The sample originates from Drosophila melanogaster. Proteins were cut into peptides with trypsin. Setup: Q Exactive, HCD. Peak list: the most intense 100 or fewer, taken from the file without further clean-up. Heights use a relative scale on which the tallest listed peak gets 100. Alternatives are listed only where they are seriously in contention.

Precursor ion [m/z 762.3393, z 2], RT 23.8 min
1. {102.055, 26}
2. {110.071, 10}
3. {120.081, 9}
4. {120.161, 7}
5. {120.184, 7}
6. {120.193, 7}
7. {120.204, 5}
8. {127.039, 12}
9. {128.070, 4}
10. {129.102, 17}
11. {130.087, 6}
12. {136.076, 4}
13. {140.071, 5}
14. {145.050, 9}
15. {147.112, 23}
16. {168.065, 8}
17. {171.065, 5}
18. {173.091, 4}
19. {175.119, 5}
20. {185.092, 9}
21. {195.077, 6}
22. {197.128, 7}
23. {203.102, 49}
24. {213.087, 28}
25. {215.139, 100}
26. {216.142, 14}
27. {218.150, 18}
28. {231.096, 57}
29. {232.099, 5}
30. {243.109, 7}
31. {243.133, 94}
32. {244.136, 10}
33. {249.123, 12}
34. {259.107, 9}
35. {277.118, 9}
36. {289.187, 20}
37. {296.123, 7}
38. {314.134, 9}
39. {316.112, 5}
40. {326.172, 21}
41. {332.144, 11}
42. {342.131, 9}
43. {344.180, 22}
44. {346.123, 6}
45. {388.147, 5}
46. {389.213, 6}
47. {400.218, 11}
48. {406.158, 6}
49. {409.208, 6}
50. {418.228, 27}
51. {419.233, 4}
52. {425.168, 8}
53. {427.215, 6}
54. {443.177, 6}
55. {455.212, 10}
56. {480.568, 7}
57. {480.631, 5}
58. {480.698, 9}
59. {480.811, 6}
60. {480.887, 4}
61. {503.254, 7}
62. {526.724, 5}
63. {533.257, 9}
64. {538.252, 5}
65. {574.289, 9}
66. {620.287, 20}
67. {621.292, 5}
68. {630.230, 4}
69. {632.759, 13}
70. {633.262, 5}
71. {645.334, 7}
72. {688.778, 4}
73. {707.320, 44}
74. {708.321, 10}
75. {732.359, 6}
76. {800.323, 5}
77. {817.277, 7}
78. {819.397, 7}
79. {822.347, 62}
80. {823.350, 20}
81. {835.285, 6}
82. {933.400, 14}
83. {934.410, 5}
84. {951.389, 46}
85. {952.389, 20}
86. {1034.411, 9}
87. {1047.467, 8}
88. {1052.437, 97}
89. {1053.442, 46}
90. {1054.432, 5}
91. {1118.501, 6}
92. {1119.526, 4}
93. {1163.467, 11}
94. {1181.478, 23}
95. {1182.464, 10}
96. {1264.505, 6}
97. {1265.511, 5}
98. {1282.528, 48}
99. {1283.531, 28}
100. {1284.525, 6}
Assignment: EFEANGGSSAANGGGAK [probable, 90%]
PTMs: none
Elemental formula: C61H94N20O26
Bonds covered: 11 of 16
Precursor neutral mass: 1522.664 Da
Interpreted peaks:
| m/z | ion |
|---|---|
| 147.112 | y1 |
| 218.150 | y2 |
| 389.213 | y5 |
| 503.254 | y6 |
| 574.289 | y7 |
| 645.334 | y8 |
| 732.359 | y9 |
| 819.397 | y10 |
| 1047.467 | y13 |
| 1118.501 | y14 |
| 277.118 | b2 |
| 406.158 | b3 |
| 129.102 | y1-H2O |
| 130.087 | y1-NH3 |
| 259.107 | b2-H2O |
| 388.147 | b3-H2O |
| 102.055 | a1 |
| 249.123 | a2 |
| 120.081 | immonium F |